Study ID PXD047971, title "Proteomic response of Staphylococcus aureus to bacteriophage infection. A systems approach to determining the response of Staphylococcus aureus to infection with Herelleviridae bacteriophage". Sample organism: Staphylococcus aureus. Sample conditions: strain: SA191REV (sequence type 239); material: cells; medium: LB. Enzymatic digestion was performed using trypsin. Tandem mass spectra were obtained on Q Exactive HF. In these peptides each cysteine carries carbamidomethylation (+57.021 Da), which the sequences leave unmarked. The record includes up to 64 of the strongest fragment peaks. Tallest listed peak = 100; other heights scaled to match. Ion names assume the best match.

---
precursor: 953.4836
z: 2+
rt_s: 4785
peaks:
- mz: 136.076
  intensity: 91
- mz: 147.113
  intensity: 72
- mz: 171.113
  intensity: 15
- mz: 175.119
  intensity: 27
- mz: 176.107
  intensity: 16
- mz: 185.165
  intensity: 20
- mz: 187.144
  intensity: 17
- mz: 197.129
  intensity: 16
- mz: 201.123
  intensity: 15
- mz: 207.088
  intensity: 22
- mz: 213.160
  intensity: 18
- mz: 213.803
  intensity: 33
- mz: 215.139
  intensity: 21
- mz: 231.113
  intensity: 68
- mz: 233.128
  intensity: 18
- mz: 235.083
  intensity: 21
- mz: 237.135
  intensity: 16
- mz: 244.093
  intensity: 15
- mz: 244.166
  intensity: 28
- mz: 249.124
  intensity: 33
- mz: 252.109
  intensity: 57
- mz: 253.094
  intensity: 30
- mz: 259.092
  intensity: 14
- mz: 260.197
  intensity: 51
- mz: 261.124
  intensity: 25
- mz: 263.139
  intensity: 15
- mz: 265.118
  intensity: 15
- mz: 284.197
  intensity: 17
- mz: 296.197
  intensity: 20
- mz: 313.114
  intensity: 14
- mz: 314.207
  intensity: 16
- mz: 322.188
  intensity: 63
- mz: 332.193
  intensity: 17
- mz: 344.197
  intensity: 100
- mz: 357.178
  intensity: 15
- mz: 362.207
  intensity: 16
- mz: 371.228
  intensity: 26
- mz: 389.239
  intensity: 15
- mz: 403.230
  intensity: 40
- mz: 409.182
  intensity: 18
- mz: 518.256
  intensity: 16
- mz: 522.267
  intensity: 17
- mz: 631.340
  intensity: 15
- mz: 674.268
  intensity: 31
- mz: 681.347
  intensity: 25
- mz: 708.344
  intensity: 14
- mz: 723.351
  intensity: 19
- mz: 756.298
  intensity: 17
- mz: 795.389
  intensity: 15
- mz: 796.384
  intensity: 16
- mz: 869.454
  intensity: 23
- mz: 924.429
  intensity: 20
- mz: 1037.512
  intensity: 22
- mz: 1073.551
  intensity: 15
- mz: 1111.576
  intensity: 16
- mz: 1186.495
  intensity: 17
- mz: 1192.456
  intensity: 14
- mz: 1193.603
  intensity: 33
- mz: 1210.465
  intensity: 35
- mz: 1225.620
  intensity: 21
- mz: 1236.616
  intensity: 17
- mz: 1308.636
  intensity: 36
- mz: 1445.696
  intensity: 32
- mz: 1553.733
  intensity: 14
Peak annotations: 136.08 [immonium Y], 147.11 [y1], 185.17 [internal LV-CO], 187.14 [internal TL-CO], 197.13 [internal TL-H2O], 213.16 [internal LV], 215.14 [internal TL], 231.11 [b2-H2O], 237.14 [internal VH], 244.09 [internal EN], 249.12 [b2], 253.09 [internal HN[Deamidated]], 259.09 [internal EE], 260.20 [y2], 296.20 [internal TLV-H2O], 314.21 [internal TLV], 344.20 [b3-H2O], 357.18 [internal IEN], 362.21 [b3], 371.23 [y3-H2O], 389.24 [y3], 409.18 [internal VHN[Deamidated]G], 681.35 [y5], 723.35 [y12(2+)], 795.39 [y6], 869.45 [b8], 924.43 [y7], 1037.51 [y8], 1111.58 [b10], 1193.60 [y10], 1225.62 [b11], 1308.64 [y11], 1445.70 [y12]
Best hit: FTLVHN[Deamidated]GVIENYEELK [near certain]
Modified residues: deamidation on N6 | Molecular formula: C87H132N20O28 | Mass error: +0.3 ppm | Matched intensity: 58% | Backbone bonds with an ion: 12 of 15 | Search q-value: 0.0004 | Organism: Staphylococcus aureus | Precursor neutral mass: 1904.953 Da | Order taken from the database: F1-T2, G7-V8, Y12-E13